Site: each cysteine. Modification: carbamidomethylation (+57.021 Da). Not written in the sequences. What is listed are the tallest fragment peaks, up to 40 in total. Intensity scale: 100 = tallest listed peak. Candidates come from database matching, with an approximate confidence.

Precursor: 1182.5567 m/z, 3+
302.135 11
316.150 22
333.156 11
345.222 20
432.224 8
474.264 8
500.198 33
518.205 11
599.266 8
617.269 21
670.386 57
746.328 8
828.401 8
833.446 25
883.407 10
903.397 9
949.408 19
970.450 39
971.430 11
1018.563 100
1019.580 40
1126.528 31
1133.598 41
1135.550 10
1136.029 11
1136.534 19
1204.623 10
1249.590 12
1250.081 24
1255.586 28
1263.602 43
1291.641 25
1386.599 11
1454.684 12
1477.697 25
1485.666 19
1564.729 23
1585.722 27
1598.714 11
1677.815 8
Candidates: {"SEVSDVFNAVIDGTDATM(+15.99)LSGESAN(+0.98)GKYPVEAVR": "90%"}
Modifications: oxidation on M18 and deamidation on N25 | Calculated monoisotopic mass: 3544.6515 Da | Precursor mass error: -0.9 ppm | Protein match: Pyruvate kinase (pyk, A0AAX1K3G1) | Protein's organism: Streptococcus mutans | Observed mass: 3544.648 Da | Residues the ladder does not order: S1-V3, S4-D5, F7-A9, I11-D12, G13-M18, G21-E22, G26-K27, P29-V30, A32-R34
Identified fragments: VSD internal = 302.135, b3 = 316.150, FNA internal = 333.156, y3 = 345.222, VFNA internal = 432.224, y4 = 474.264, b5-H2O = 500.198, b5 = 518.205, b6-H2O = 599.266, b6 = 617.269, y6 = 670.386, b7-H2O = 746.328, y7 = 833.446, b9 = 949.408, y9 = 1018.563, y22-H2O++ = 1126.528, y10 = 1133.598, y22++ = 1135.550, y11 = 1204.623, y24++ = 1249.590, y12 = 1291.641, y14 = 1477.697, y15 = 1564.729, y16 = 1677.815

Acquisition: Biological source: Streptococcus mutans serotype C. Proteolytic enzyme: trypsin. MS instrument: Q Exactive HF.